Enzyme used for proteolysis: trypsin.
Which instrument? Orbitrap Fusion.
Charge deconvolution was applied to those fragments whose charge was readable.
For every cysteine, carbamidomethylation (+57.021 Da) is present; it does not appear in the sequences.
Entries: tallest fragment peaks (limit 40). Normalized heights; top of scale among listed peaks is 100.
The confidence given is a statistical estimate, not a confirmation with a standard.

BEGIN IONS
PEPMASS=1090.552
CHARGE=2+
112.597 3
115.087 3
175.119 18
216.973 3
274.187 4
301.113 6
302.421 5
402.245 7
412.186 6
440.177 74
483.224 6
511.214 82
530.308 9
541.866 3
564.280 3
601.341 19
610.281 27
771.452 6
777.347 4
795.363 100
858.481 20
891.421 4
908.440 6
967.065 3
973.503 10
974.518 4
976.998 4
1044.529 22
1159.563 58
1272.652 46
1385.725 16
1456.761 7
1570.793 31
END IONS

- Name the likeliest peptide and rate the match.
  (-17.03)-QVNDAVNALIDADSGLAQQVR, 0.99

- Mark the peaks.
  m/z 175.119: y1
m/z 274.187: y2
m/z 301.113: int. NDA
m/z 402.245: y3
m/z 440.177: b4
m/z 511.214: b5
m/z 530.308: y4
m/z 601.341: y5
m/z 610.281: b6
m/z 771.452: y7
m/z 777.347: b8-H2O
m/z 795.363: b8
m/z 858.481: y8
m/z 891.421: b9-NH3
m/z 908.440: b9
m/z 973.503: y9
m/z 976.998: y19-NH3++
m/z 1044.529: y10
m/z 1159.563: y11
m/z 1272.652: y12
m/z 1385.725: y13
m/z 1456.761: y14
m/z 1570.793: y15

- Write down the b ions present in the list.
  b4, b5, b6, b8 and b9.

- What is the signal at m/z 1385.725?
  mz=1385.725; ion=y13; description=the last 13 residues (LIDADSGLAQQVR), charge 1+

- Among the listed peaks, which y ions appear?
  y1, y2, y3, y4, y5, y7, y8, y9, y10, y11, y12, y13, y14 and y15.

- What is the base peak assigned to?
  m/z: 795.363 | Ion: b8 | Description: the first 8 residues (QVNDAVNA), charge 1+